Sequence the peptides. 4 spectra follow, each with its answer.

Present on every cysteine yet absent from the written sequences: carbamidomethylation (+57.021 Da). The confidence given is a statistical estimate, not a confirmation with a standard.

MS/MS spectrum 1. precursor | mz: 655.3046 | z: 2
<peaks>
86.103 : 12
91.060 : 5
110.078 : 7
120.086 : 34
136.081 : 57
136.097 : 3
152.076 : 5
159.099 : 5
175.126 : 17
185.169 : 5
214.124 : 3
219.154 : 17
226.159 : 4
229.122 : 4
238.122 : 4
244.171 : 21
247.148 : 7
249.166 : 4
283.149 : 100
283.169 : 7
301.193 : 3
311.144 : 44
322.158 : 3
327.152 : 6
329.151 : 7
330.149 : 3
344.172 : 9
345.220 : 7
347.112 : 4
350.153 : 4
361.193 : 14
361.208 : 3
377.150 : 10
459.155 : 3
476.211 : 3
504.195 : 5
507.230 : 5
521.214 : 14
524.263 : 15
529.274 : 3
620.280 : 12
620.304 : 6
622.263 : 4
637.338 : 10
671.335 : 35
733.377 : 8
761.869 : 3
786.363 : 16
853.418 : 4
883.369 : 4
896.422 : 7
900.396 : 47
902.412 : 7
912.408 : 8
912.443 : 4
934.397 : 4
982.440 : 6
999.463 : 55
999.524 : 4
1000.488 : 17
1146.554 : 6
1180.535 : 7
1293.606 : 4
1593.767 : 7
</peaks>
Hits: {"YFVNDFYWR": "99%"}
Backbone bonds with an ion: 7 of 8; Residues whose order the peaks leave open: W8-R9
Ions assigned:
ion	m/z
int(FV)	247.148
a2	283.149
b2	311.144
int(YW-CO)	322.158
y2-NH3	344.172
int(YW)	350.153
y2	361.193
int(NDF)	377.150
b4-NH3	507.230
y3	524.263
b5-NH3	622.263
y4	671.335
y5	786.363
y6-NH3	883.369
y6	900.396
y7-NH3	982.440
y7	999.463
y8	1146.554

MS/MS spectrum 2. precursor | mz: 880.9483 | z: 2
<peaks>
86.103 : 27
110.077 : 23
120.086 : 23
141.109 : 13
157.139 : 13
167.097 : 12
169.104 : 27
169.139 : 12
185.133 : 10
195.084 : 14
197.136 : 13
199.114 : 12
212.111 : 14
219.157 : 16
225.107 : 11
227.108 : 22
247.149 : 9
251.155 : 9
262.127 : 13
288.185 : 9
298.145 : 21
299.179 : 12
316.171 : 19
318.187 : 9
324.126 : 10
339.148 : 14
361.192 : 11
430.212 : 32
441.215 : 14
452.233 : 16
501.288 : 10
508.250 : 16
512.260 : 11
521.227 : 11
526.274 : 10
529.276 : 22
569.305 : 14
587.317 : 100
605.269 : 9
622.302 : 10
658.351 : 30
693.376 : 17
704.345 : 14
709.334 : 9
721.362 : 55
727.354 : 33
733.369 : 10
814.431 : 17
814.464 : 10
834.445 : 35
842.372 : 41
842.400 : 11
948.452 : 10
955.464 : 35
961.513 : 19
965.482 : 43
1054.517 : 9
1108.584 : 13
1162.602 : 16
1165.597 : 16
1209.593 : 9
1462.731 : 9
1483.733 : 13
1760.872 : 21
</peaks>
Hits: {"AINPEAGFFGVAPGTNAK": "90%"}
Backbone bonds with an ion: 7 of 17; Residues whose order the peaks leave open: A1-N3, P4-A6, G10-V11, P13-K18
Ions assigned:
ion	m/z
y6-H2O	569.305
y6	587.317
y7	658.351
y9	814.431
y10	961.513
y11	1108.584
y12	1165.597
y15	1462.731

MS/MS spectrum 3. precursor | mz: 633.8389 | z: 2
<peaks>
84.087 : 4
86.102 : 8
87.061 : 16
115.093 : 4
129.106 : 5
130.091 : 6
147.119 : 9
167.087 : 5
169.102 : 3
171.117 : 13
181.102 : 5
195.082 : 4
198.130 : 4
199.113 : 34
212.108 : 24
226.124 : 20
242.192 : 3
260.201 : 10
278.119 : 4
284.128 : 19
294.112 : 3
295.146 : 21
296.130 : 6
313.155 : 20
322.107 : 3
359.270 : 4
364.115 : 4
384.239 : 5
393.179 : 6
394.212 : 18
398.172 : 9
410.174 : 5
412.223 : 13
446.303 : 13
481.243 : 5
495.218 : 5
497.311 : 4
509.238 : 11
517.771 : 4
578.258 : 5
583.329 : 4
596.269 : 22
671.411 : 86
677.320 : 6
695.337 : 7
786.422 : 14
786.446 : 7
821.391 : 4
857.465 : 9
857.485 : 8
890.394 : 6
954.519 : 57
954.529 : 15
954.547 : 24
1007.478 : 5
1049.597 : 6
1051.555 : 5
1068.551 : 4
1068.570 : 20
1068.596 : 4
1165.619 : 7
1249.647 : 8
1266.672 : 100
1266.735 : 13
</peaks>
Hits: {"TPNPADPQSVIK": "99%"}
Backbone bonds with an ion: 9 of 11; Residues whose order the peaks leave open: P7-Q8, I11-K12
Ions assigned:
ion	m/z
y2	260.201
int(PAD)	284.128
b3-H2O	295.146
b3-NH3	296.130
b3	313.155
y3	359.270
b4-NH3	393.179
int(NPAD)	398.172
int(PQSV)	412.223
y4	446.303
b5	481.243
int(PNPAD)	495.218
int(PADPQ)	509.238
b6-H2O	578.258
b6	596.269
y6	671.411
y7	786.446
b8	821.391
y8	857.465
b9-H2O	890.394
y9	954.529
b10	1007.478
y10-NH3	1051.555
y10	1068.570
y11	1165.619
precursor	1266.672

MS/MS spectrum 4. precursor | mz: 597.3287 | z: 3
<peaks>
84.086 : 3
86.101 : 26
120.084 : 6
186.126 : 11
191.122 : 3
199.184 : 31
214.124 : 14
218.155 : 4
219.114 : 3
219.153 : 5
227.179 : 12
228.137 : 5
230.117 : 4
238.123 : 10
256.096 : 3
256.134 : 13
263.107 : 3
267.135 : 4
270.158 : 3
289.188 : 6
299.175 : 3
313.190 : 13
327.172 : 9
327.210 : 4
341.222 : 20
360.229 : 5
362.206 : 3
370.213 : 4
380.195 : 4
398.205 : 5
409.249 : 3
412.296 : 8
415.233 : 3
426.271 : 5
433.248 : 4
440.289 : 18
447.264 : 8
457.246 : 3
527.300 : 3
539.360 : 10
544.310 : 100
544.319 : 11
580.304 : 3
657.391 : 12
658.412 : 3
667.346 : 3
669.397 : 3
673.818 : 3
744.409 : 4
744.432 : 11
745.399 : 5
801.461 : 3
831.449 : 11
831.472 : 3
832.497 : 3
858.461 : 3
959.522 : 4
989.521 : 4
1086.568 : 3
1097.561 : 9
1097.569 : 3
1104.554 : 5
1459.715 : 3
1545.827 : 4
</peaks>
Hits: {"LINVVFDGTSSLPSAAAK": "99%"}
Backbone bonds with an ion: 15 of 17; Residues whose order the peaks leave open: A17-K18
Ions assigned:
ion	m/z
F immonium	120.084
a2	199.184
y2	218.155
b2	227.179
int(IN)	228.137
y3	289.188
int(NVV)	313.190
b3	341.222
y4	360.229
int(PSAAA)	398.205
a4	412.296
int(INVV)	426.271
b4	440.289
y5	447.264
b5	539.360
y6	544.310
y7	657.391
y14-NH3²⁺	667.346
b6-NH3	669.397
y8	744.432
b7	801.461
y9	831.449
b8	858.461
b9	959.522
y11	989.521
y12-H2O	1086.568
y12	1104.554
y16-H2O	1545.827

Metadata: The sample material stems from Schistosoma haematobium. The peptides come from proteins digested with trypsin. The mass spectrometer was TripleTOF 5600.